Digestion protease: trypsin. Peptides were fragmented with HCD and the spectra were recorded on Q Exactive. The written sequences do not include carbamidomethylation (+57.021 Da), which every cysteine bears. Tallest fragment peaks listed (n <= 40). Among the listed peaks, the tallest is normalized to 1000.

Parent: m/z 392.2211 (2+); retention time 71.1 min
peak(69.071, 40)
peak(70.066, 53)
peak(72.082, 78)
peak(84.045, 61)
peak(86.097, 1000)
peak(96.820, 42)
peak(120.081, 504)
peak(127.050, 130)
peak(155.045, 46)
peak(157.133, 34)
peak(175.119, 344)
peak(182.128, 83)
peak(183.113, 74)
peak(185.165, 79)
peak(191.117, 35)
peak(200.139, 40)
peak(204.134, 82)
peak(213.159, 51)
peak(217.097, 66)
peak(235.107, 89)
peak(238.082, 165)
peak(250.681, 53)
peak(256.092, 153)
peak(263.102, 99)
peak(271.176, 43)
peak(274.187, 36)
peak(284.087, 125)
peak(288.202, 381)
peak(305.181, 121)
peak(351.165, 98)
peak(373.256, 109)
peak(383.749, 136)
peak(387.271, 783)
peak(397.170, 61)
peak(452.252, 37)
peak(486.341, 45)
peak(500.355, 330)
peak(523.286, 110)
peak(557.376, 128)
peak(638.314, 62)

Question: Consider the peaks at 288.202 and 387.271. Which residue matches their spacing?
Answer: The observed gap, 99.069, agrees with the residue mass of valine (V), 99.068.

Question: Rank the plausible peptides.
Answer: (pyro)-QVADVLR
Conf.: 90%

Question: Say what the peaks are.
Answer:
- 72.08: immonium V
- 84.05: a1
- 86.10: immonium L/I
- 175.12: y1
- 183.11: a2
- 185.17: int(VL-CO)
- 213.16: int(VL)
- 271.18: y2-NH3
- 288.20: y2
- 387.27: y3
- 397.17: b4

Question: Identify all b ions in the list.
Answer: b4.

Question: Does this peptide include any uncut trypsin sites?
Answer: No missed cleavages.

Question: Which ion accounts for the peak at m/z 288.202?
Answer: Ion y2 is the peak at m/z 288.202: the last 2 residues (LR), charge 1+.

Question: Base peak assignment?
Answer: Identity of m/z 86.097: immonium L/I - the immonium ion of leucine or isoleucine.